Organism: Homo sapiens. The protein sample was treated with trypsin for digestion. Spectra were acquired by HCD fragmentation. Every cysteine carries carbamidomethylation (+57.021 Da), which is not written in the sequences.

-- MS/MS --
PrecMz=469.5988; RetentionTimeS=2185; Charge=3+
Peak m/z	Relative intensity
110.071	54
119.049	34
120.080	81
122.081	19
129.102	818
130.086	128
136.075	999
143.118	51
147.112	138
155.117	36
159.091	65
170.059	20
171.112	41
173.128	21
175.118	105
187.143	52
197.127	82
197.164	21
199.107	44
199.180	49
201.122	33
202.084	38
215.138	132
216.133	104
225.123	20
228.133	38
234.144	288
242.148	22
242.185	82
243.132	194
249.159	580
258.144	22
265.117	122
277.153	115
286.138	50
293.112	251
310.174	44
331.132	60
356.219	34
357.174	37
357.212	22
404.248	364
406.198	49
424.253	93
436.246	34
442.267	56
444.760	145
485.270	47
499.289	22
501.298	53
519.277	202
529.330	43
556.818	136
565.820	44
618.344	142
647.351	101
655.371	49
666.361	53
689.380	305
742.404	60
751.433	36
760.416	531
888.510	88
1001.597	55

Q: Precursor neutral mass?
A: M = (m/z − 1.00728) × 3 = 1405.775 Da.

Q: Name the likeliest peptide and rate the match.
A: LYELKAAVDGLSK (0.99)

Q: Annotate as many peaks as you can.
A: y1-H2O at 129.10 | y1-NH3 at 130.09 | Imm-Y at 136.08 | int(AV-CO) at 143.12 | y1 at 147.11 | int(AV) at 171.11 | int(LS-CO) at 173.13 | int(LS) at 201.12 | int(EL-CO) at 215.14 | y2-H2O at 216.13 | int(EL-H2O) at 225.12 | y2 at 234.14 | int(AAV) at 242.15 | int(LK) at 242.19 | int(EL) at 243.13 | a2 at 249.16 | int(GLS) at 258.14 | int(YE-CO) at 265.12 | b2 at 277.15 | int(AVD) at 286.14 | int(YE) at 293.11 | int(AAVD) at 357.17 | y4 at 404.25 | b3 at 406.20 | b8-NH3^2 at 436.25 | b8^2 at 444.76 | y10^2 at 501.30 | b4 at 519.28 | y11-H2O^2 at 556.82 | y11^2 at 565.82 | y6 at 618.34 | y12^2 at 647.35 | y7 at 689.38 | y8-H2O at 742.40 | y8 at 760.42 | b8 at 888.51 | y10 at 1001.60

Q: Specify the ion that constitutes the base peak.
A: It is Imm-Y at m/z 136.075: the immonium ion of tyrosine.

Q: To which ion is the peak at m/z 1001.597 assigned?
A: Identity of m/z 1001.597: y10 - the last 10 residues (LKAAVDGLSK), charge 1+.

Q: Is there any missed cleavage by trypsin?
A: 1, namely after K5.

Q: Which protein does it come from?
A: Aminoacyl tRNA synthase complex-interacting multifunctional protein 2 (AIMP2, Q13155), residues 66 to 78.